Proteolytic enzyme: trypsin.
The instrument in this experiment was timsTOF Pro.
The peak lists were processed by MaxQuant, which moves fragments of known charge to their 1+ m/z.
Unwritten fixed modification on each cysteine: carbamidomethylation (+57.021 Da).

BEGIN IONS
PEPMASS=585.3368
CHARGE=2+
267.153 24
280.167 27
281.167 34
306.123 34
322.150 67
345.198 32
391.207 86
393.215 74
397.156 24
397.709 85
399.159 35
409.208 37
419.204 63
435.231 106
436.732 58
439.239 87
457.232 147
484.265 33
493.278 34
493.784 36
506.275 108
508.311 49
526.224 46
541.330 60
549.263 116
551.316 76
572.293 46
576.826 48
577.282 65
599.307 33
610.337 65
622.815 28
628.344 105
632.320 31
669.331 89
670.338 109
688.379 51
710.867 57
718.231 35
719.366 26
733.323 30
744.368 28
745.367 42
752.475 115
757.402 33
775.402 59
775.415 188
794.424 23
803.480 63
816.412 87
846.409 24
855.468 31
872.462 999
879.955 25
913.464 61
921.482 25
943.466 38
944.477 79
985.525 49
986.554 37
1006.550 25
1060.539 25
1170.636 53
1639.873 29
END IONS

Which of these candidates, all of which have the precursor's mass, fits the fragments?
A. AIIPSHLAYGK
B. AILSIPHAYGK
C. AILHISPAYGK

Option A: AIIPSHLAYGK. b and y ions matched to peaks: 7 for A, 5 for B and 4 for C.

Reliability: confident
Annotation: 322.15: PSH internal, 436.73: y8 2+, 493.28: y9 2+, 493.78: y9 2+ isotope, 506.28: PSHLA internal, 551.32: y5, 576.83: prec-NH3 2+, 688.38: y6, 757.40: y7-H2O, 775.42: y7, 803.48: b8, 872.46: y8